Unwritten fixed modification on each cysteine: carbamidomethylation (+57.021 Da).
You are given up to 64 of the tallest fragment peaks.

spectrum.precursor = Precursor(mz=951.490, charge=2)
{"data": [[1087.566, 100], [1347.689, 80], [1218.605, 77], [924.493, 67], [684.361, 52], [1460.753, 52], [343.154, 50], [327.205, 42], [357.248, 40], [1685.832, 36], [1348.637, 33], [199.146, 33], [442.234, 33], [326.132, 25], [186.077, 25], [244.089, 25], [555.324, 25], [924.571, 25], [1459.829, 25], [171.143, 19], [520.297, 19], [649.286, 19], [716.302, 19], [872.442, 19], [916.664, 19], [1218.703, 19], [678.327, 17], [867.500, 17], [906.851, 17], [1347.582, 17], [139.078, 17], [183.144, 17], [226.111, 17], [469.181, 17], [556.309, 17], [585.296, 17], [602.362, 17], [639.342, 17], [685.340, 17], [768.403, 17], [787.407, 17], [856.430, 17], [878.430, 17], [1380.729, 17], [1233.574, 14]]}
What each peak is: 357.248 -> y3 +PIK; 867.500 -> y7; 1087.566 -> y9 +YG; 1218.605 -> y10 +M; 1347.689 -> y11 +E; 1460.753 -> y12 +L; 199.146 -> b2 +VV; 327.205 -> b3 +Q; 442.234 -> b4 +D; 555.324 -> b5 +L; 684.361 -> b6 +E; 1685.832 -> y14-H2O
Candidate: VVQDLEMYGVTYFPIK
Probability: 99%
Monoisotopic mass: 1900.9645 Da
Explained intensity: 45%
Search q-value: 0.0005
Observed mass: 1900.965 Da
Order not fixed by the main ion series: Y8-G9, V10-F13, P14-K16

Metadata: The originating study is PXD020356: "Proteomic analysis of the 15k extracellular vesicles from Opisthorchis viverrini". Taxonomy: Opisthorchis viverrini. Experimental condition: material: extracellular vesicles pelleting at 15,000 g (microvesicles); extract: EV cargo (luminal) proteins. Enzymatic digestion was performed using trypsin. MS instrument: TripleTOF 6600.